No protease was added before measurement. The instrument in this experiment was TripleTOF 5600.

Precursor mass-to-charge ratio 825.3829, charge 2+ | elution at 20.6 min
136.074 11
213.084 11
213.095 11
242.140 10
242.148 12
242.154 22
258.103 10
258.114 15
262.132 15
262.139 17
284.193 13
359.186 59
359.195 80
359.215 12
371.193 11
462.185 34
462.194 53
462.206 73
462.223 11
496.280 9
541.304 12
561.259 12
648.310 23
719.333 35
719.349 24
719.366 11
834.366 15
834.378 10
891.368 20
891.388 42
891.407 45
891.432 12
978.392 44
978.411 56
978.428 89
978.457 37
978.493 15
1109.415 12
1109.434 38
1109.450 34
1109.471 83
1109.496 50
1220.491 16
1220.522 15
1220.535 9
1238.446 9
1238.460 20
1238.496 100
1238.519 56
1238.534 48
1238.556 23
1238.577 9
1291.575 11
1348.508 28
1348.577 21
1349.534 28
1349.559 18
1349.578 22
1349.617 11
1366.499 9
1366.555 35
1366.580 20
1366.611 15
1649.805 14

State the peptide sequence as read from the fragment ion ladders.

Neutral precursor mass: 1648.751 Da, from m/z 825.3829 at charge 2+.

y series | from C-terminus | start H2O + H+ (19.018):
y2 262.139: +243.121 = a gap that could be D + K, or R + S
y3 359.195: +97.056 = P
y4 462.206: +103.011 = C
y5 561.259: +99.053 = V
y6 648.310: +87.051 = S
y7 719.333: +71.023 = A
y8 834.366: +115.033 = D
y9 891.388: +57.022 = G
y10 978.428: +87.040 = S
y11 1109.450: +131.022 = M
y12 1238.496: +129.046 = E
y13 1366.555: +128.059 = Q
From the last y ion to the whole peptide (MH+): 283.20 = residues left unassigned

b-ion ladder, read starting at the N-terminus, from a single proton (1.007):
b 284.193: +283.186 = residues left unassigned
b 541.304: +257.111 = a gap that could be A + W, or E + Q
b 1291.575: +750.271 = residues left unassigned
Taking water and the last b ion from MH+ leaves 340.17 = residues left unassigned

So far the sequence reads [gap 283.186]QEMSGDASVCP[gap 243.121], with masses in place of the unread parts.

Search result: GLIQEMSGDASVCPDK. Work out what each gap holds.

GLI accounts for the 283.186 gap (calc. 283.190).
DK accounts for the 243.121 gap (calc. 243.122).
The peptide's calculated mass is 1648.744 Da.

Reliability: very high
Annotated peaks: 262.139 -> y2 | 284.193 -> b3 | 359.195 -> y3 | 371.193 -> IQE internal | 462.206 -> y4 | 541.304 -> b5 | 561.259 -> y5 | 648.310 -> y6 | 719.333 -> y7 | 834.366 -> y8 | 891.388 -> y9 | 978.428 -> y10 | 1109.450 -> y11 | 1220.491 -> y12-H2O | 1238.496 -> y12 | 1291.575 -> b13 | 1348.577 -> y13-H2O | 1349.534 -> y13-NH3 | 1349.578 -> y13-H2O isotope | 1366.555 -> y13